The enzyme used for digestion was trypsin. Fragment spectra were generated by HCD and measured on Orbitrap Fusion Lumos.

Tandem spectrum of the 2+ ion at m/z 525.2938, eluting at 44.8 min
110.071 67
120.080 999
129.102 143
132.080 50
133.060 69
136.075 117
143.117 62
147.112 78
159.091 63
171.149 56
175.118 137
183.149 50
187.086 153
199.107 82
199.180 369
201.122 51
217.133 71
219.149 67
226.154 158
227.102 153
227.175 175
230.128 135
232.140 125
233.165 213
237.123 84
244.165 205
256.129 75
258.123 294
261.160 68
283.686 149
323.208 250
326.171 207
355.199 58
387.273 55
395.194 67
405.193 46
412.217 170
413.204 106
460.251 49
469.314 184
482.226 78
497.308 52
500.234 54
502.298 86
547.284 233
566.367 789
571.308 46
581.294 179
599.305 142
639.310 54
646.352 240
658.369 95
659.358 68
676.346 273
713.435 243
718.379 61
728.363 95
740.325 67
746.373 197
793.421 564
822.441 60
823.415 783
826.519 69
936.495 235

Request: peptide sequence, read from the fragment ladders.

At charge 2+, a precursor m/z of 525.2938 gives a neutral mass of 1048.573 Da.

y ions read from the C-terminal end; the starting point is water plus a proton (19.018):
y1 175.118: +156.100 = R
y3 387.273: +212.155 = a mass that would fit L/I + V
y4 502.298: +115.025 = D
y? 676.346: +174.048 = possibly S + S
y? 823.415: +147.069 = F
y? 936.495: +113.080 = L/I
How far from the last y ion to MH+? 113.09 = L/I

What the steps support is LLF(174.048 Da)D(212.155 Da)R; they leave the rest open. Leu and Ile weigh the same, so both are written L.

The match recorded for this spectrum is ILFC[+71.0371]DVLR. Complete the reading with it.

174.048 = C[+71.0371] (calculated 174.046)
212.155 = VL (calculated 212.152)
The whole peptide comes to 1048.574 Da, against 1048.573 measured.

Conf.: highly likely
Interpreted peaks: 175.12 is y1 | 387.27 is y3 | 502.30 is y4 | 676.35 is y5 | 823.42 is y6 | 936.50 is y7 | 227.18 is b2 | 199.18 is a2 | 120.08 is imm F